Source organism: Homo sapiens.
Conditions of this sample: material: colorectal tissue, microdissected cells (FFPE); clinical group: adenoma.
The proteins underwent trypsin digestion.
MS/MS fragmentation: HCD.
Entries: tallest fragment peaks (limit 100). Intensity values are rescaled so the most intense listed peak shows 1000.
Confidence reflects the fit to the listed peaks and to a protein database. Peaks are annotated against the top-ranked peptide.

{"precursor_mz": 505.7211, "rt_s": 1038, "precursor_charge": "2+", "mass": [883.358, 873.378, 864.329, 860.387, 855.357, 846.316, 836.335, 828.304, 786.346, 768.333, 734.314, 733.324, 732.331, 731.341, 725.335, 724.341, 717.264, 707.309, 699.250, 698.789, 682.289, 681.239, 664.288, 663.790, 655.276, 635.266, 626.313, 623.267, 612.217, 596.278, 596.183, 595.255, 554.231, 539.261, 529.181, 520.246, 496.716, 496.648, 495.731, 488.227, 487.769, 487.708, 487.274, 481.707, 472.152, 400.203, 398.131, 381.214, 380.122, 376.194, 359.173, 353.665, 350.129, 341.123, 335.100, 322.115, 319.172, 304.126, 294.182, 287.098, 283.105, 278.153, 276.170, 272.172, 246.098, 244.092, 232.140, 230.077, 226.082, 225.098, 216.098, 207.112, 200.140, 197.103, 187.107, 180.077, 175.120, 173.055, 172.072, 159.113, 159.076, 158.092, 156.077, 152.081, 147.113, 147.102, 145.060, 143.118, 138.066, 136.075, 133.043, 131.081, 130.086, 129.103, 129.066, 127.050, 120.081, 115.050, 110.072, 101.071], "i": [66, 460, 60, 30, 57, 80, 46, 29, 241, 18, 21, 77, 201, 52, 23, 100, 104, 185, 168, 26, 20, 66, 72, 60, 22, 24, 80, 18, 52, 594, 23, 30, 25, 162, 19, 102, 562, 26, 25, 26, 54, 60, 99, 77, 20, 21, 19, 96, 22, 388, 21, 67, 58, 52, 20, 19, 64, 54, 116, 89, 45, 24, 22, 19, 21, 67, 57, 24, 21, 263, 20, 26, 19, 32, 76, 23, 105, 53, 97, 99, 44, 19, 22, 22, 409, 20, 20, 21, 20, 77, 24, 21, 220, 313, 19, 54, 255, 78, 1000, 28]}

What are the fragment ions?
y1: 147.113
y2: 294.182
y3: 381.214
y6: 626.313
y7: 786.346
y8: 873.378
b2: 225.098
b5: 529.181
b7: 717.264
b8: 864.329
y1-H2O: 129.103
y1-NH3: 130.086
y2-H2O: 276.170
y7-H2O: 768.333
y8-H2O: 855.357
b6-H2O: 612.217
b7-H2O: 699.250
b7-H2O(2+): 350.129
b8-H2O: 846.316
a2: 197.103
a8: 836.335
precursor-H2O(2+): 496.716
internal SG-H2O: 127.050
internal GT-CO: 131.081
internal SG: 145.060
internal GT: 159.076
internal SC(cam)S: 335.100
Imm-H: 110.072
Imm-F: 120.081
Imm-C(cam): 133.043

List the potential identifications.
HSC(cam)SGTSFK [near certain]

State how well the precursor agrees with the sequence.
The mass error is -1.1 ppm, as the calculated m/z is 505.7216.